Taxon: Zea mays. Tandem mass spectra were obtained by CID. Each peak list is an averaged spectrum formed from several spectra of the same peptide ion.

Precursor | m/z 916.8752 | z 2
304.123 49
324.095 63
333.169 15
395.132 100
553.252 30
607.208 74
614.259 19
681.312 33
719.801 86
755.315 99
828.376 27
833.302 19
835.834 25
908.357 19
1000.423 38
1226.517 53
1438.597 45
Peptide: YC[Carbamidomethyl]APDPEGDFGAGYEGK
Match confidence: near certain, 99%
Other possibilities: none
PTMs: carbamidomethylation on C2
Chemical formula: C80H109N19O29S
Theoretical neutral mass: 1831.7359 Da
Explained intensity: 88%
Cleavages seen: 8 of 16
Peak annotations:
mz,ion
324.095,b2
333.169,y3
395.132,b3
553.252,y5
607.208,b5
681.312,y7
719.801,y14++
755.315,y15++
828.376,y8
833.302,b7
908.357,precursor-NH3++
1000.423,y10
1226.517,y12
1438.597,y14